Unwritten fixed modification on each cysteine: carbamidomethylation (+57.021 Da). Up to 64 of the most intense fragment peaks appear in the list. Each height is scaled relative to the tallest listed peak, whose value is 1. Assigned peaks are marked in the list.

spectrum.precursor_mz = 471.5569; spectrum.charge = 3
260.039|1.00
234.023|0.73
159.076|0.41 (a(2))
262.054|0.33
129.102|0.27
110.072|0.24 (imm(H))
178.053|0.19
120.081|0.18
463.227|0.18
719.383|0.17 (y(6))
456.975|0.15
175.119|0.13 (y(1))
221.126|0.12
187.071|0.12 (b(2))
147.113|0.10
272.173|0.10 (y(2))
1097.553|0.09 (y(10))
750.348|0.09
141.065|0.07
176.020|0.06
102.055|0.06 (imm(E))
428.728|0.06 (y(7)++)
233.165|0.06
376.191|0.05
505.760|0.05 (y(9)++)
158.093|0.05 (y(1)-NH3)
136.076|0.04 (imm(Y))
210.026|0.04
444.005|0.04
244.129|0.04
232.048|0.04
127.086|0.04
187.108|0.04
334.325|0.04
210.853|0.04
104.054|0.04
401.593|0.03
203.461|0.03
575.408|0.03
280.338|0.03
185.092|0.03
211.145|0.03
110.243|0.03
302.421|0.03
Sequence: DAESPGHGQYVPR (99%)
Modified residues: none
Monoisotopic mass: 1411.6480 Da
Error: +0.6 ppm
Bond coverage: 7 of 12
Neutral mass: 1411.649 Da
Residues whose order the peaks leave open: D1-A2, P5-G6, G8-V11

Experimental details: Digestion was done with trypsin. Data were collected on Orbitrap Fusion. Multiply charged fragments may be listed at their singly charged m/z, since the data were charge-deconvoluted.